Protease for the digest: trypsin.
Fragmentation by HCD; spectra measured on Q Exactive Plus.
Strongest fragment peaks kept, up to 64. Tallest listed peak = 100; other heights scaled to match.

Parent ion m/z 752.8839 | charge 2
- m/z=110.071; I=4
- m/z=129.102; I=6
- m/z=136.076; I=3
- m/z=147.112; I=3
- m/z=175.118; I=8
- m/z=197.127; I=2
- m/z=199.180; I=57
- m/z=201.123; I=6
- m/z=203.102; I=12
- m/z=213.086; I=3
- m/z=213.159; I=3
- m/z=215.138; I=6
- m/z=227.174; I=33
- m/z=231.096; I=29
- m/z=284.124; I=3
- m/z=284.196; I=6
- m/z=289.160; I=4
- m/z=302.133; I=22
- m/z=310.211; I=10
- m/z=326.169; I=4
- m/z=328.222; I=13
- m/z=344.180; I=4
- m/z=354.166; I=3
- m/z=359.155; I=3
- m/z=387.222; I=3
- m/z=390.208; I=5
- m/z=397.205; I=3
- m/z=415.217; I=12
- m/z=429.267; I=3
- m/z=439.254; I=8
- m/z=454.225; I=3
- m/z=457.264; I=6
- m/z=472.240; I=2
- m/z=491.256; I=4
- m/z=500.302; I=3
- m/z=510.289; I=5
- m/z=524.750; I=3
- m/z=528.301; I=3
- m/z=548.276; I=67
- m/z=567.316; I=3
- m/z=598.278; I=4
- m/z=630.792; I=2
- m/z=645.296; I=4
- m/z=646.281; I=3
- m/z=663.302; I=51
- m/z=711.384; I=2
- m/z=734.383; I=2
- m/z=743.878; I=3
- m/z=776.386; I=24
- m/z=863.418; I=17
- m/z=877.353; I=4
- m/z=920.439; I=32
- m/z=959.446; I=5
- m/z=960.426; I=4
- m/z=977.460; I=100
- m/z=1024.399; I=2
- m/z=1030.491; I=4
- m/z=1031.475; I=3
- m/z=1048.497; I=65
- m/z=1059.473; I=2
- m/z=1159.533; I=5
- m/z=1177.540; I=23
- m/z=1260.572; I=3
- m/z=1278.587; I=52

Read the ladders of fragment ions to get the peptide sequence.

Precursor neutral mass is 1503.753 Da (m/z 752.8839, charge state 2+).

y series (read from the C-terminus; start 19.018, water plus a proton):
y1 175.118: +156.100 = R
y2 289.160: +114.042 = N
y3 390.208: +101.048 = T
y4 491.256: +101.048 = T
y5 548.276: +57.020 = G
y6 663.302: +115.026 = a gap consistent with D
y7 776.386: +113.084 = L/I
y8 863.418: +87.032 = S
y9 920.439: +57.021 = G
y10 977.460: +57.021 = G
y11 1048.497: +71.037 = A
y12 1177.540: +129.043 = E
y13 1278.587: +101.047 = T
From the final y ion to the full peptide (MH+): 226.17 = a gap consistent with L/I + L/I

From a start of one proton (1.007), the b ions read from the N-terminal end:
b2 227.174: +226.167 = a gap consistent with L/I + L/I
b3 328.222: +101.048 = T
b4 457.264: +129.042 = E
b5 528.301: +71.037 = A

Putting the steps together: <226.167>TEAGGSL<115.026>GTTNR. This is not a full sequence. Mass does not tell L from I, so L stands for either.

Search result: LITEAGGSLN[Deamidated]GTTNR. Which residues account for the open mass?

The gap of 226.167 is LI, calculated 226.168.
The gap of 115.026 is N[Deamidated], calculated 115.027.
The whole peptide comes to 1503.753 Da, against 1503.753 measured.

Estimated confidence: firm, 99%
Assignments: {"175.118": "y1", "197.127": "internal IT-H2O", "199.180": "a2", "201.123": "internal SL", "203.102": "internal TT", "213.086": "internal TE-H2O", "215.138": "internal IT", "227.174": "b2", "231.096": "internal TE", "284.124": "internal TEA-H2O", "289.160": "y2", "302.133": "internal TEA", "310.211": "b3-H2O", "326.169": "internal ITE-H2O", "328.222": "b3", "344.180": "internal ITE", "359.155": "internal TEAG", "390.208": "y3", "415.217": "internal ITEA", "429.267": "a4", "439.254": "b4-H2O", "457.264": "b4", "491.256": "y4", "500.302": "a5", "510.289": "b5-H2O", "524.750": "y11²⁺", "528.301": "b5", "548.276": "y5", "567.316": "b6-H2O", "630.792": "y13-H2O²⁺", "645.296": "y6-H2O", "646.281": "y6-NH3", "663.302": "y6", "743.878": "p-H2O²⁺", "776.386": "y7", "863.418": "y8", "920.439": "y9", "959.446": "y10-H2O", "960.426": "y10-NH3", "977.460": "y10", "1030.491": "y11-H2O", "1031.475": "y11-NH3", "1048.497": "y11", "1159.533": "y12-H2O", "1177.540": "y12", "1260.572": "y13-H2O", "1278.587": "y13"}